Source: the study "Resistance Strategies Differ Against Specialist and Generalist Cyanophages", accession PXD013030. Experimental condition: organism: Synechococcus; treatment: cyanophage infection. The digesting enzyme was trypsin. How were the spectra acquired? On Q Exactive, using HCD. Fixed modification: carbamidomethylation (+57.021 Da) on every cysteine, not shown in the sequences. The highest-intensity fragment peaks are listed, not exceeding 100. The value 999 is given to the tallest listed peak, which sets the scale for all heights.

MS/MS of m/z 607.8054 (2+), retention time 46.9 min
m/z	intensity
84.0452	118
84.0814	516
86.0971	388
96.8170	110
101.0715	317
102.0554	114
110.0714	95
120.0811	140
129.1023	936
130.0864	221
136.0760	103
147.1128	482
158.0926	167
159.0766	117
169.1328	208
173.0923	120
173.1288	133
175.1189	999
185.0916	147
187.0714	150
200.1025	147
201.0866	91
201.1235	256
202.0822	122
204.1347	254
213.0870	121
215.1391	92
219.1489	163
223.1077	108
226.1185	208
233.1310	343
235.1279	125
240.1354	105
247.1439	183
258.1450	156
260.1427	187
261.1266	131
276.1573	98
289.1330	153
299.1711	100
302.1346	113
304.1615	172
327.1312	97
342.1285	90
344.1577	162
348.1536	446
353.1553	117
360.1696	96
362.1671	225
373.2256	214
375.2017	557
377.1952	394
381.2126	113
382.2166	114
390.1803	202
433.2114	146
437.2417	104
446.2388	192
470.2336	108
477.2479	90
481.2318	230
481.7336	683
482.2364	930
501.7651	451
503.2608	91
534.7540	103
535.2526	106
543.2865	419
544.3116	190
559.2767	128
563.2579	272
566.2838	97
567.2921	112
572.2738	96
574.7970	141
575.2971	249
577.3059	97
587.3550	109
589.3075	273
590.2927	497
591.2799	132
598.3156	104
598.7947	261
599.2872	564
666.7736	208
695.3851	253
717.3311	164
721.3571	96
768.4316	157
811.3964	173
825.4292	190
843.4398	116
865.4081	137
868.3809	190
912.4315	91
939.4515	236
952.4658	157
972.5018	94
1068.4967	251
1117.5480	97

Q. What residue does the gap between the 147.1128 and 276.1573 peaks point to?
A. Here the gap is 129.0445, a match for glutamate (E) with its residue mass of 129.0426.

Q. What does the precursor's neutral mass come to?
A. The m/z less the proton mass (1.00728), all multiplied by 2, is 1213.596 Da.

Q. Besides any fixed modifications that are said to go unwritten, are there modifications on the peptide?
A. No, nothing to report.

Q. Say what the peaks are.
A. y1+ +K at 147.1128, y2+ +E at 276.1573, y7++ at 437.2417, y8++ +E at 501.7651, y9+ +D at 1117.5480, y9++ at 559.2767, b2+ +PD at 213.0870, b3+ +E at 342.1285, b7+ at 811.3964, b8+ +Q at 939.4515, b8++ at 470.2336, b9+ +E at 1068.4967, b9++ at 534.7540, y1-H2O+ at 129.1023, y1-NH3+ at 130.0864, y2-H2O+ at 258.1450, a2+ at 185.0916, precursor-H2O++ at 598.7947, precursor-NH3++ at 599.2872, imm(E-H2O) at 84.0452, imm(K-NH3) at 84.0814, imm(L/I) at 86.0971, imm(Q) at 101.0715, imm(E) at 102.0554, b9++ isotope at 535.2526

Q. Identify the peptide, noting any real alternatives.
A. {"PDELRAEQEK": "confident"}

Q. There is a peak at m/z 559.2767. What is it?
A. The signal at m/z 559.2767 corresponds to y9++, namely the last 9 residues (DELRAEQEK), charge 2+.

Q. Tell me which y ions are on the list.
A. y1, y2, y7, y8 and y9.

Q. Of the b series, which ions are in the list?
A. b2, b3, b7, b8 and b9.

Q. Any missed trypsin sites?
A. 1 found, after R5.